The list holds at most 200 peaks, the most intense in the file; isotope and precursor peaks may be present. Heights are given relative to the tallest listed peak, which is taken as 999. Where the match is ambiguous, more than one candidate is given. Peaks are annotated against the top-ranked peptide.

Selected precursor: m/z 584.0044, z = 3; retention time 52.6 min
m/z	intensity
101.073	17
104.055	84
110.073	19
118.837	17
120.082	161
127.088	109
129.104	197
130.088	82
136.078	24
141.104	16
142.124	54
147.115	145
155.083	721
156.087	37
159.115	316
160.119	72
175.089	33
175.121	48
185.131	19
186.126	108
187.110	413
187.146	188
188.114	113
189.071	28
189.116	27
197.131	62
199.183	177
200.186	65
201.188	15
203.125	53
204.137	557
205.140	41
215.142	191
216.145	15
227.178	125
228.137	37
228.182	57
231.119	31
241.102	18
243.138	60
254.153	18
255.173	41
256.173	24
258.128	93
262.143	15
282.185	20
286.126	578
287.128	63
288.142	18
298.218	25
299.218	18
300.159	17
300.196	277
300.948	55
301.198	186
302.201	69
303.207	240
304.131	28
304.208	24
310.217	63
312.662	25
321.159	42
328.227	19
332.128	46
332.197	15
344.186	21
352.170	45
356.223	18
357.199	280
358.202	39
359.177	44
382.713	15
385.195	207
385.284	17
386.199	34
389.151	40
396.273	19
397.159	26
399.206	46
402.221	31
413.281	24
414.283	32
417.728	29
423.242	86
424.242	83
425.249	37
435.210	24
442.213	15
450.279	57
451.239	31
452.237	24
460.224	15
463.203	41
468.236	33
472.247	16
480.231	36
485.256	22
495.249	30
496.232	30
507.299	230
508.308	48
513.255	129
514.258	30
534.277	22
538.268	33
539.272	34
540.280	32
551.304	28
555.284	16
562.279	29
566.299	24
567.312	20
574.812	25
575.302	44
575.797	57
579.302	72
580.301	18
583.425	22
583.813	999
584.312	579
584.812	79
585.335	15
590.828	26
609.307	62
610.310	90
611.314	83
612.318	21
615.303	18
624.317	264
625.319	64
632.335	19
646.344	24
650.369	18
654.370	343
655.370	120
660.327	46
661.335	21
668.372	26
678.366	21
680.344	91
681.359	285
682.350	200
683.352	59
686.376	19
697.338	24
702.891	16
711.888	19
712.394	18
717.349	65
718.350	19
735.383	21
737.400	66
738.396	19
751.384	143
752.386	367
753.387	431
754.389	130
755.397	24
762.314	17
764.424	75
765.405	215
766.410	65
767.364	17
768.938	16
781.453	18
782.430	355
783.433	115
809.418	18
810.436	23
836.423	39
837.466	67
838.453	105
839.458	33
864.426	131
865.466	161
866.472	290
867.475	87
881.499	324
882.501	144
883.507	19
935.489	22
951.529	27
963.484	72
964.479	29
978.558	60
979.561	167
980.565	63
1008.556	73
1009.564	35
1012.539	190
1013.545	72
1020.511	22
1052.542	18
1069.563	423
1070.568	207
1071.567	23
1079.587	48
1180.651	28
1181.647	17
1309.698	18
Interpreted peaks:
y1	147.115
y2	262.143
y3	399.206
y5	624.317
y5^2	312.662
y6	737.400
y7	838.453
y8	951.529
y9	1008.556
y10	1079.587
y11	1180.651
y11^2	590.828
y12	1309.698
y13^2	711.888
b2	215.142
b3	328.227
y1-H2O	129.104
y1-NH3	130.088
y12-H2O^2	646.344
y13-H2O^2	702.891
y15-NH3^2	810.436
b2-H2O	197.131
b3-H2O	310.217
b8-H2O	781.453
a2	187.146
Imm-Q	101.073
Imm-H	110.073
b2 iso1	216.145
y5 iso1	625.319
y13^2 iso1	712.394
y7 iso1	839.458
y9 iso1	1009.564
y11 iso1	1181.647
Call: ITILETAGLTLPQHDK, 0.90
Modifications: none; Elemental formula: C78H132N20O25; Mass error: +13.8 ppm; Cleavages seen: 13 of 15; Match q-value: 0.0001; Organism: Leuconostoc gasicomitatum; Neutral mass: 1748.991 Da; Order not shown by the fragments: I1-T2, P12-Q13
Another precursor seems to contribute: EILLMAYGAGK (2+, m/z 583.33): y2 204.137, b2 243.138, y4 332.197, b3 356.223, y6 566.299, y7 697.338

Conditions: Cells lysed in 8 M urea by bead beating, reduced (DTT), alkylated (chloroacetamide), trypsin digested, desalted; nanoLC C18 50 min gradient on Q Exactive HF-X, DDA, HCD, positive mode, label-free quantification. Conditions of this sample: material: bacterial cells; medium: meat simulation medium; time: exponential growth phase. Digestion of the proteins employed trypsin. Measured on Q Exactive HF-X (HCD).